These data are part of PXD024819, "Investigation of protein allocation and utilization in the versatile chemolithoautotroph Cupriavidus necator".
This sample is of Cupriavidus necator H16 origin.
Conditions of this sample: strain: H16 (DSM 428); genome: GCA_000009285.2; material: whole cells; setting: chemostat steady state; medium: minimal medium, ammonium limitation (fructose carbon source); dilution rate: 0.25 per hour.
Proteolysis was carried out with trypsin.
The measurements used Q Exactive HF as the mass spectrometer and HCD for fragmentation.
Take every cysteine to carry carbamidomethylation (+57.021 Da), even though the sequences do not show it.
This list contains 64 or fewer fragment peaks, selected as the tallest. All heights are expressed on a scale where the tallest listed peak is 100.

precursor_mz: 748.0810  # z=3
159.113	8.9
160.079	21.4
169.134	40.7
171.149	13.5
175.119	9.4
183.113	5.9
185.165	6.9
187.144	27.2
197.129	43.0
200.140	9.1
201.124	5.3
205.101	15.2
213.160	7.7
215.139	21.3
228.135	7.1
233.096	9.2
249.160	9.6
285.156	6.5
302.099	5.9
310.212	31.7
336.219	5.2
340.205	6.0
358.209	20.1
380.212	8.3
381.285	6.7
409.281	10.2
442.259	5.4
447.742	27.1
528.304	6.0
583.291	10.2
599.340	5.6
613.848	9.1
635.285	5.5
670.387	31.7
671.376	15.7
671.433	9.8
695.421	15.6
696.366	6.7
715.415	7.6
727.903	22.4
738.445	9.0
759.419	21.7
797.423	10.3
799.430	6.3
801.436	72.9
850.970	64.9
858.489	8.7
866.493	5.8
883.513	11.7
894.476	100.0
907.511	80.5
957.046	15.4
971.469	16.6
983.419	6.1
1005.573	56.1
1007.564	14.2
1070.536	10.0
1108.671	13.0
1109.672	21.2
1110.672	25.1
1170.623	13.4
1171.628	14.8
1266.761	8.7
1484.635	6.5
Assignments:
907.511	y16++
801.436	y14++
850.970	y15++
1005.573	y18++
310.212	internal-PVL
670.387	y12++
727.903	y13++
671.376	internal-PVLVFD
957.046	y17++
205.101	a2
883.513	y8
409.281	internal-PVLV
671.433	y6
175.119	y1
233.096	b2
613.848	y11++
228.135	internal-VAG
866.493	y8-NH3
442.259	y8++
336.219	y6++
Putative IDs:
  MTPVLVFDIETIPDVAGLRR - 99%
Modifications: none
Precursor mass error: +0.9 ppm
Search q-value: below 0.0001
From protein: 3'-5' exonuclease (H16_A2372, Q0K954)
Observed mass: 2241.221 Da